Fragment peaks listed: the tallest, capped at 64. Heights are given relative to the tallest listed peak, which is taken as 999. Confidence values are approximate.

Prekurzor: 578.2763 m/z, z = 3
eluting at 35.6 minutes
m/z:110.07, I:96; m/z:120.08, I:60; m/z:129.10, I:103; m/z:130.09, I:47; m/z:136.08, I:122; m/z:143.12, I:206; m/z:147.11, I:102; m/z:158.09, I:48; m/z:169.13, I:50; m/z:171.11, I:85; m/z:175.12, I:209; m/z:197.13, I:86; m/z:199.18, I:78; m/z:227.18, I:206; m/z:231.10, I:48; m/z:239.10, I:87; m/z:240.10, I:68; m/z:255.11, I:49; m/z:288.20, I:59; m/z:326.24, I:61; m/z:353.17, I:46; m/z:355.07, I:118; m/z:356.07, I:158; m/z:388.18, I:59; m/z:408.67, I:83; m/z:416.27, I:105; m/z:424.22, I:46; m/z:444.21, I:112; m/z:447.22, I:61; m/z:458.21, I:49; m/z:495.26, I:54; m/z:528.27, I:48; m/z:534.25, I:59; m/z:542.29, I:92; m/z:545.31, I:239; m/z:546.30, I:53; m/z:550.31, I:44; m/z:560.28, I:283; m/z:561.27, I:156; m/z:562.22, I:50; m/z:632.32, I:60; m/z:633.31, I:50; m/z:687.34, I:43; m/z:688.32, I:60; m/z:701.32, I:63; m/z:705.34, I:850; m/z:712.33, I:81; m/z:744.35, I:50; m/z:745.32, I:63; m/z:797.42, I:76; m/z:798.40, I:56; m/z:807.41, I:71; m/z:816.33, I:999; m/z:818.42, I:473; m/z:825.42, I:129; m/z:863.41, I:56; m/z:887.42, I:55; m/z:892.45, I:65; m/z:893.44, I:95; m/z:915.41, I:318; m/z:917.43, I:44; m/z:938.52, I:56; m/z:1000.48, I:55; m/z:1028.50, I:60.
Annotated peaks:
158.09 y1-NH3
175.12 y1
288.20 y2
353.17 y5²⁺
388.18 b3
408.67 b7²⁺
416.27 y3
458.21 b8²⁺
528.27 y4-NH3
545.31 y4
705.34 y5
816.33 b7
818.42 y6
915.41 b8
1028.50 b9
Putative peptide: AC[Carbamidomethyl]RPSEDVLC[Carbamidomethyl]EQLR - 0.99
Formula: C69H117N23O25S2; Calculated mass: 1731.8032 Da; Precursor error: +2.2 ppm; Bonds covered: 8 of 13; Measured neutral mass: 1731.807 Da

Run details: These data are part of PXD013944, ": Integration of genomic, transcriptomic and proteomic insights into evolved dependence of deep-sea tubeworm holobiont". Sample details: organism: Paraescarpia echinospica with endosymbiont; material: trophosome; setting: deep-sea cold seep. The protease here was trypsin. Spectra were acquired on LTQ Orbitrap.